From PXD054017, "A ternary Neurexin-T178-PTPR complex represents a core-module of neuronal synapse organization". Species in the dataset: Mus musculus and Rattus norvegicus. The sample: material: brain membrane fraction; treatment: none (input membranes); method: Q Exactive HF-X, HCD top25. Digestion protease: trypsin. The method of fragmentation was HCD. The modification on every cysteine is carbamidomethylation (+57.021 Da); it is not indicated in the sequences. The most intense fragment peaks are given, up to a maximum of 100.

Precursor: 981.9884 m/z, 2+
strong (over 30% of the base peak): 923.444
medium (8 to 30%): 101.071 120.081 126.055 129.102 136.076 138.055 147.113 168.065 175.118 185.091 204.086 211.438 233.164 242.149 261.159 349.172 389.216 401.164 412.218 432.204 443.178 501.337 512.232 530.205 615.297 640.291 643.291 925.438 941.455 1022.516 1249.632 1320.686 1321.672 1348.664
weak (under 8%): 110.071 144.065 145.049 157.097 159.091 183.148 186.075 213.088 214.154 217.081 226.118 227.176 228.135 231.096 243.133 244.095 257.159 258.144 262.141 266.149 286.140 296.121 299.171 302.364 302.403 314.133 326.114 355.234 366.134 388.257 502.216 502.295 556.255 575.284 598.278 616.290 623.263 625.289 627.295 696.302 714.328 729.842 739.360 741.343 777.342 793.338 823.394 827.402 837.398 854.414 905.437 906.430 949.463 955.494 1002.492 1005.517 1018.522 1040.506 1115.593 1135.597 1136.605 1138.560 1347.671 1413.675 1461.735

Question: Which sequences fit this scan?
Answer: SPTDEIANLVPSVQYSDK
ID confidence: 99%

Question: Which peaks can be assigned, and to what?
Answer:
147.113  y1 +K
262.141  y2 +D
349.172  y3 +S
512.232  y4 +Y
640.291  y5 +Q
739.360  y6 +V
923.444  y8 +PS
1022.516  y9 +V
1135.597  y10 +L
1249.632  y11 +N
1320.686  y12 +A
185.091  b2 +SP
286.140  b3 +T
401.164  b4 +D
530.205  b5 +E
643.291  b6 +I
714.328  b7 +A
941.455  b9 +NL
1040.506  b10 +V
129.102  y1-H2O
623.263  y5-NH3
905.437  y8-H2O
906.430  y8-NH3
625.289  b6-H2O
157.097  a2
258.144  a3
502.216  a5
615.297  a6
217.081  int(TD)
228.135  int(NL)
243.133  int(EI)
296.121  int(PTD-H2O)
299.171  int(IAN)
314.133  int(PTD)
366.134  int(YSD)
412.218  int(PSVQ)
443.178  int(PTDE)
556.255  int(PTDEI)
575.284  int(PSVQY)
627.295  int(PTDEIA)
101.071  Imm-Q
136.076  Imm-Y
1136.605  y10 isotope
1321.672  y12 isotope
Apparently also in the isolation window: FIQLLSDQSDQSVLIQK/2 at m/z 981.53, with b2 261.159, y3 388.257, b3 389.216, y4 501.337, b4 502.295, y12 1347.671, b13 1461.735